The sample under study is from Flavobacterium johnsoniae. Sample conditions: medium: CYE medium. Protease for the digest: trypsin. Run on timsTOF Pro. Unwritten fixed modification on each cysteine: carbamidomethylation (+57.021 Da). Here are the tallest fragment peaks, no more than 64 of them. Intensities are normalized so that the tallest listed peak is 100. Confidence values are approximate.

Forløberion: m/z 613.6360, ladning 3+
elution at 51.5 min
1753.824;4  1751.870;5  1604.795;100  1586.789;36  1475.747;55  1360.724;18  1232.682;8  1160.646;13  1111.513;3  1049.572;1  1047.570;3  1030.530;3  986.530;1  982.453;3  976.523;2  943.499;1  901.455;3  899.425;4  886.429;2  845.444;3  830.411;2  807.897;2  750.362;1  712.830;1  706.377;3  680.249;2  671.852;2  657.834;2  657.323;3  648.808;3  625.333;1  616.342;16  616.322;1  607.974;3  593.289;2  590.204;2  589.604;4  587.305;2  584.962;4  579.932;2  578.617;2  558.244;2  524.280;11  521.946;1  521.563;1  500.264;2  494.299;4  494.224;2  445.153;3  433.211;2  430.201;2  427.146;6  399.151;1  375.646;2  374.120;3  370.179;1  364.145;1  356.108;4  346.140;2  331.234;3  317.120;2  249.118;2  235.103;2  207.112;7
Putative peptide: SFEDEAIANRPDYLAK
Assignment confidence: high, 99%
Could also be: none close
Formula: C81H123N21O28
Precursor error: +0.8 ppm
Intensity explained: 75%
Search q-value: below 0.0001
Precursor neutral mass: 1837.886 Da
Stretches of unproven order: N9-R10, P11-D12, L14-K16
Ions assigned: {"y3": 331.234, "y4": 494.299, "y6": 706.377, "y8": 976.523, "y9": 1047.570, "y9(2+)": 524.280, "y10": 1160.646, "y11(2+)": 616.342, "y12": 1360.724, "y13": 1475.747, "y14": 1604.795, "y15": 1751.870, "b3": 364.145, "y7-17": 845.444, "y9-17": 1030.530, "y12-18(2+)": 671.852, "y14-18": 1586.789, "b3-18": 346.140, "b5-18": 590.204, "a2": 207.112, "internal-EDE-18": 356.108, "internal-EDE": 374.120}